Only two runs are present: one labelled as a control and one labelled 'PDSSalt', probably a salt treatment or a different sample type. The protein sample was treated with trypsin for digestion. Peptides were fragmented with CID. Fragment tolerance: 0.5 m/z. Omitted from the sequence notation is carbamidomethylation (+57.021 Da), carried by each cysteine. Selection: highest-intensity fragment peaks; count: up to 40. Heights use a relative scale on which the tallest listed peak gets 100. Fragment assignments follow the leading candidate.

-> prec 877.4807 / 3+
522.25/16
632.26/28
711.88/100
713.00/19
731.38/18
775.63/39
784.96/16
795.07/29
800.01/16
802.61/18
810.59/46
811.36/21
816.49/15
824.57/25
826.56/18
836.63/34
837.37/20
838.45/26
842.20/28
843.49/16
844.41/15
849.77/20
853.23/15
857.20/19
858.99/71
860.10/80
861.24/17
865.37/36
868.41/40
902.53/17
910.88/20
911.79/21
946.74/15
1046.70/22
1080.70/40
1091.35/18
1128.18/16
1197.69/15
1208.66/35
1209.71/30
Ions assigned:
- y11^2, 522.25
- y6, 632.26
- y15^2, 711.88
- y7, 731.38
- y16^2, 775.63
- y17-H2O^2, 802.61
- b9, 810.59
- y8-H2O, 826.56
- y19^2, 910.88
- y20^2, 946.74
- b12, 1080.70
- b24-H2O^2, 1091.35
- y13, 1197.69
- b13, 1208.66
- b13 13C, 1209.71
Putative IDs: {"AALAEVLAAAQAQPQGPGAALVTVAEGR": "90%"}
Calculated mass: 2629.4188 Da; Precursor error: +0.6 ppm; Explained intensity: 41%; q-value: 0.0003; Measured neutral mass: 2629.420 Da